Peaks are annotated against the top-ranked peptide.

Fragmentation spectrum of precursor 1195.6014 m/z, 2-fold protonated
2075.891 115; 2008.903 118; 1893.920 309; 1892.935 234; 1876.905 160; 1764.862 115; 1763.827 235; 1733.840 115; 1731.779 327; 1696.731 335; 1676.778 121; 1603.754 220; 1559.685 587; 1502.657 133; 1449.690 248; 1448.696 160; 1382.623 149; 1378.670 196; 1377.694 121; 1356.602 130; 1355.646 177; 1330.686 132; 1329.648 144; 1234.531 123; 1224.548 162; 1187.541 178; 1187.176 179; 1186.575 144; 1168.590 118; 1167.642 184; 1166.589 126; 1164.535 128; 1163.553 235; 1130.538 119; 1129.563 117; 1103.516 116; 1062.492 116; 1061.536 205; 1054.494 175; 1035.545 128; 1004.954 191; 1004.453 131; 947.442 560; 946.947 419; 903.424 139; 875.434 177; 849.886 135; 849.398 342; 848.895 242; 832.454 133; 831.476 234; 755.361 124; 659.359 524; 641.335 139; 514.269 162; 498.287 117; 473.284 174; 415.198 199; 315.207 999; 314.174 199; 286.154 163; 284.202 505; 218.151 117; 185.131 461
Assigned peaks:
218.151	y2
315.207	y3
659.359	y6
875.434	y8
1224.548	y10
1502.657	y12
1559.685	y13
1696.731	y14
848.895	y14^2+
946.947	y16^2+
1004.453	y17^2+
1103.516	y19^2+
185.131	b2
284.202	b3
498.287	b5
831.476	b8
1035.545	b10
1166.589	b11
1329.648	b12
641.335	y6-H2O
1186.575	parent-H2O^2+
849.398	y14^2+ iso1
947.442	y16^2+ iso1
1004.954	y17^2+ iso1
Peptide call: AIVVDPVHGFMYWTDWGTPAK - 99%
Modifications: none
Formula: C114H160N26O29S
Theoretical neutral mass: 2389.1565 Da
Matched intensity: 51%
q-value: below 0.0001
Organism: Homo sapiens
Measured neutral mass: 2389.188 Da

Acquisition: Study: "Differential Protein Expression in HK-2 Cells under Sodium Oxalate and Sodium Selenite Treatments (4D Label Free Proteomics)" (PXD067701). Sample species: Homo sapiens. The sample: strain: HK-2; material: cells. The proteins were cleaved with trypsin. Spectra were recorded on Q Exactive using HCD fragmentation.